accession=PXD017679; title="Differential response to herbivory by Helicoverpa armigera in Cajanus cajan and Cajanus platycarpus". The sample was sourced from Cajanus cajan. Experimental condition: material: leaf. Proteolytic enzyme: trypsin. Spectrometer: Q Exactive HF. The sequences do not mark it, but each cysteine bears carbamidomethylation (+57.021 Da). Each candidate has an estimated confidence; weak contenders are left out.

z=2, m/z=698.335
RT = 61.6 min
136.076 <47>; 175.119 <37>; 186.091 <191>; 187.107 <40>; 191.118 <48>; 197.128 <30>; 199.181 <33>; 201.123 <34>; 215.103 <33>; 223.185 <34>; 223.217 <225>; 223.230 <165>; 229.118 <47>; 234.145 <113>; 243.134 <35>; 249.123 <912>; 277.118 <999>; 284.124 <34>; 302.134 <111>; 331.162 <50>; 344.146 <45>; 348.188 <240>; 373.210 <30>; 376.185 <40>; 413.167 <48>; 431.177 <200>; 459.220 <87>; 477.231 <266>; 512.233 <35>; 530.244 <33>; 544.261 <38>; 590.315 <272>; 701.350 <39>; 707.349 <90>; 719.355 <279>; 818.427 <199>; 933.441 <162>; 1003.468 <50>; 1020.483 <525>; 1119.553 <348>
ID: FEVSDVEIENSK
Conf.: confident
Chemical formula: C60H94N14O24
Intensity explained: 83%
Backbone bonds with an ion: 9 of 11
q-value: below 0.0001
From protein: Glutamyl-tRNA(Gln) amidotransferase subunit A (KK1_023790, A0A151TKA1)
Position in protein: 343-354
Protein's organism: Cajanus cajan
Order not fixed by the main ion series: F1-E2, S11-K12
Assignments:
internal VS	187.107
internal EV-CO	201.123
internal DV	215.103
internal EV	229.118
y2	234.145
internal EI	243.134
a2	249.123
b2	277.118
internal VSD-H2O	284.124
internal VSD	302.134
y3-NH3	331.162
internal DVE	344.146
y3	348.188
b3	376.185
internal EVSD	431.177
y4-H2O	459.220
y4	477.231
y5	590.315
y6-H2O	701.350
y6	719.355
y7	818.427
y8	933.441
y9-NH3	1003.468
y9	1020.483
y10	1119.553